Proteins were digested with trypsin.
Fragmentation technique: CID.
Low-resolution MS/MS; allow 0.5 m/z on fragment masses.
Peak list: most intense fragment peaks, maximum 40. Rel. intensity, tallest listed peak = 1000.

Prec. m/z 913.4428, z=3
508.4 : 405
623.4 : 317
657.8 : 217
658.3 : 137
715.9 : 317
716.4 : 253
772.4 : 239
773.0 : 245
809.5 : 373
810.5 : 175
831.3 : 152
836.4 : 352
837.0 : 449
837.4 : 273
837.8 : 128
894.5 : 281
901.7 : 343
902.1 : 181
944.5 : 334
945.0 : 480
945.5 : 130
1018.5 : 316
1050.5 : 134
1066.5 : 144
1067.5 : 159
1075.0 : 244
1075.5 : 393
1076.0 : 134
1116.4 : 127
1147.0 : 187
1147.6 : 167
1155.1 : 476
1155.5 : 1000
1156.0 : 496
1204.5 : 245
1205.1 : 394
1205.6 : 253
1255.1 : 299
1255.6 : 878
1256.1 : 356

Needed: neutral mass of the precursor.
That works out to 2737.307 Da: (m/z − 1.00728) × 3.

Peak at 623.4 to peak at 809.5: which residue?
Measured gap 186.1 versus residue mass 186.1: a match to tryptophan (W).

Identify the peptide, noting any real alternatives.
TQTVC(cam)NFTDGALVQHQEWDGK(tmtpro)
Match probability: 99%

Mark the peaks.
508.4: y2 | 623.4: y3 | 715.9: y9++ | 772.4: y10++ | 809.5: y4 | 810.5: y4 isotope | 836.4: y12++ | 945.0: y14++ | 1066.5: y6 | 1067.5: b9 | 1075.5: y16++ | 1116.4: b19++ | 1155.5: y17++ | 1205.1: y18++ | 1255.6: y19++

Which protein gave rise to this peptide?
Fatty acid-binding protein 5 (FABP5, Q01469), residues 83 to 103 (not unique: other genes encoding it, 1).

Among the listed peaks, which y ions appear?
y2, y3, y4, y6, y9, y10, y12, y14, y16, y17, y18 and y19.

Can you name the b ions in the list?
b9 and b19.

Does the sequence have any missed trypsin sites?
No missed sites.